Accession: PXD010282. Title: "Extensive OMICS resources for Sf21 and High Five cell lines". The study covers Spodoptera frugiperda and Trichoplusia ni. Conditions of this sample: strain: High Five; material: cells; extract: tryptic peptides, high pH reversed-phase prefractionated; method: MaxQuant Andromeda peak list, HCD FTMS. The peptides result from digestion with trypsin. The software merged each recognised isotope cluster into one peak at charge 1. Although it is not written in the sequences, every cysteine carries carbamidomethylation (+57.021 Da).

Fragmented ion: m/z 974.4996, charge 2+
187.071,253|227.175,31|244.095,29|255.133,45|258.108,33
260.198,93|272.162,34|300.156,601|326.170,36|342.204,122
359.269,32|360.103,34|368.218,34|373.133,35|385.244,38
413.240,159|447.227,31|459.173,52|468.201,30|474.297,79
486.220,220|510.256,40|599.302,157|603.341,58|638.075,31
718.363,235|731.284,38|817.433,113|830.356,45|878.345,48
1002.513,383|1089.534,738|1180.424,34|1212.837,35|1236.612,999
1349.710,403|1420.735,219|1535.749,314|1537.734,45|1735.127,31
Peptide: GELLDALFSGQVDEDVLK
ID confidence: 99%
Not ruled out: n/a
Mods: none; Share of listed intensity explained: 87%; Bonds covered: 14 of 17; Protein: Tumor necrosis factor, alpha-induced protein 8-like protein 2 A (LOC113503340, A0A7E5WKZ3); Species: Trichoplusia ni
Explained peaks: 260.198 = y2 | 359.269 = y3 | 474.297 = y4 | 603.341 = y5 | 718.363 = y6 | 817.433 = y7 | 1002.513 = y9 | 1089.534 = y10 | 1236.612 = y11 | 1349.710 = y12 | 1420.735 = y13 | 1535.749 = y14 | 187.071 = b2 | 300.156 = b3 | 413.240 = b4 | 599.302 = b6 | 510.256 = b5-H2O | 272.162 = a3 | 385.244 = a4 | 227.175 = int LL | 342.204 = int LLD | 360.103 = int DED | 447.227 = int DALF | 459.173 = int VDED